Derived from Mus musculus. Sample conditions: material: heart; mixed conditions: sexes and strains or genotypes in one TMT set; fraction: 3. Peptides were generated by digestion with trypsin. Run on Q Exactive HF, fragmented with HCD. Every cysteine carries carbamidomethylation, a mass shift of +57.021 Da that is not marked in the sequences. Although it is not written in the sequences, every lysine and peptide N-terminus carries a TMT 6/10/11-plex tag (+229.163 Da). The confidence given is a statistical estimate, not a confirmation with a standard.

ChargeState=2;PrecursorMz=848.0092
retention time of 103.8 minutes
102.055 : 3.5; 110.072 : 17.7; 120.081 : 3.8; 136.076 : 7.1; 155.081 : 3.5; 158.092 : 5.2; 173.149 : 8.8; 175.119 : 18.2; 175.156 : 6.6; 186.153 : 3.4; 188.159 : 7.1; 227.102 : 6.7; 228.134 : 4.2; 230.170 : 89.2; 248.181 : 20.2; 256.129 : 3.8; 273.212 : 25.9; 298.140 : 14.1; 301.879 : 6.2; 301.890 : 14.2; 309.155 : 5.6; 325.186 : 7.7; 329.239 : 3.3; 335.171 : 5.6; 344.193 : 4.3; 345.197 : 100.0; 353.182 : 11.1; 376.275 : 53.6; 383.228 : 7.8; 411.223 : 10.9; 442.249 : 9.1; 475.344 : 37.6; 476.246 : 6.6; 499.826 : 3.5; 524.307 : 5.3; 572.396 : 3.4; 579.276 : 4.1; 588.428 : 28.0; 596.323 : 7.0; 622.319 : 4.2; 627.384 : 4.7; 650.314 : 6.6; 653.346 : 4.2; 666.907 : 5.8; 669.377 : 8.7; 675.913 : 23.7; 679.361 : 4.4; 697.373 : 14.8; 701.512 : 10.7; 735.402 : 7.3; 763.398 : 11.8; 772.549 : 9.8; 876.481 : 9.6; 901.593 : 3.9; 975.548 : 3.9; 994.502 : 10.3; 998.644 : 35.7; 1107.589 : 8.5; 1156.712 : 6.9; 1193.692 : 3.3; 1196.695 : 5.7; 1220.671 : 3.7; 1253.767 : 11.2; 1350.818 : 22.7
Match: DPPGTPEAIIVK
Posterior probability: 99%
Formula: C72[13C]8H133N15[15N]2O22
Calculated mass: 1694.0020 Da
Matched intensity: 70%
Bonds covered: 11 of 11
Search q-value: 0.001
Residues whose order the peaks leave open: none
Marked peaks:
102.06 → imm(E)
155.08 → PG internal
227.10 → PE internal
230.17 → cleaved tag
256.13 → PGT internal
298.14 → PEA internal
345.20 → b1
353.18 → PPGT internal
376.28 → y1
411.22 → PEAI internal
442.25 → b2
475.34 → y2
499.83 → y7²⁺
524.31 → PEAII internal
579.28 → PPGTPE internal
588.43 → y3
596.32 → b4
627.38 → y10²⁺
666.91 → y11-H2O²⁺
669.38 → a5
675.91 → y11²⁺
679.36 → b5-H2O
697.37 → b5
701.51 → y4
772.55 → y5
901.59 → y6
994.50 → b8
998.64 → y7
1107.59 → b9
1156.71 → y9
1220.67 → b10
1253.77 → y10
1350.82 → y11